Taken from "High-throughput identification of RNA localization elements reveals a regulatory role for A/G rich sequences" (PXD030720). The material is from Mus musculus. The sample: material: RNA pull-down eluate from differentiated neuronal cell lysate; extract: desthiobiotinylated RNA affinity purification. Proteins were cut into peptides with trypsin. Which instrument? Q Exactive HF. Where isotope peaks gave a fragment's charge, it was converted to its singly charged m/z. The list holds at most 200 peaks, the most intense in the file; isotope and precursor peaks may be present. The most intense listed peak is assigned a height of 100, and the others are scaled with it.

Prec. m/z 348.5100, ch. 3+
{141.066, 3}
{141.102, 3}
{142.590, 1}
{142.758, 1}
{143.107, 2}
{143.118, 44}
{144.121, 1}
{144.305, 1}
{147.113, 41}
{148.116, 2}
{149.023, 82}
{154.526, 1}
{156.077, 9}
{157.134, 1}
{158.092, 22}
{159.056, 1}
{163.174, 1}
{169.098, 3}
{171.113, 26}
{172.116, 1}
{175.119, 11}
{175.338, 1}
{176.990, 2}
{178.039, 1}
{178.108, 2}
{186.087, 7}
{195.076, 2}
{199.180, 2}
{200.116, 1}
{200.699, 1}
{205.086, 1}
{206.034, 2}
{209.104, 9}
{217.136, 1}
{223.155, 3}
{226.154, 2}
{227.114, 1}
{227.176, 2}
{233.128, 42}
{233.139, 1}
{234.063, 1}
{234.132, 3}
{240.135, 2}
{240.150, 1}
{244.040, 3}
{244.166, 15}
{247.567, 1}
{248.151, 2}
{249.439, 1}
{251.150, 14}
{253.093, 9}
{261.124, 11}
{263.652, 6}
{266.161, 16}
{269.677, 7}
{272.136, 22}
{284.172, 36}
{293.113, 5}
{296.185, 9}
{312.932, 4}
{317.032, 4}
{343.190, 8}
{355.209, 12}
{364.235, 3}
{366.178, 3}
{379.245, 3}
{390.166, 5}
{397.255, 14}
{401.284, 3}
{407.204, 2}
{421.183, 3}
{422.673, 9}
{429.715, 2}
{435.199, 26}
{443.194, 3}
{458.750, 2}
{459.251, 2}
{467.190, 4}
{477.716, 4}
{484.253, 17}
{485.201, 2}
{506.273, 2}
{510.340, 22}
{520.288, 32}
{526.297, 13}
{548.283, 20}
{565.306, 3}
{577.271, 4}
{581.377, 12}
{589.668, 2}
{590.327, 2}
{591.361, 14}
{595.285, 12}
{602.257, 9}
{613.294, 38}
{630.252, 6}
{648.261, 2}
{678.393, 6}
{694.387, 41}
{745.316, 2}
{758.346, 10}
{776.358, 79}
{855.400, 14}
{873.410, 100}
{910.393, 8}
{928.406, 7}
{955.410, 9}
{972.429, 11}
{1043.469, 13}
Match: VAPYEEAHK (99%)
PTMs: none
Calculated monoisotopic mass: 1042.5084 Da
Intensity explained: 41%
Cleavages seen: 7 of 8
Taxon: Mus musculus
Annotation: 142.590 y2++, 143.118 a2+, 144.121 a2+ iso1, 147.113 y1+, 148.116 y1+ iso1, 171.113 b2+, 172.116 b2+ iso1, 178.108 y3++, 266.161 y2-H2O+, 284.172 y2+, 355.209 y3+, 390.166 int(PYE), 467.190 int(EEAH), 484.253 y4+, 595.285 y5-H2O+, 613.294 y5+, 758.346 y6-H2O+, 776.358 y6+, 855.400 y7-H2O+, 873.410 y7+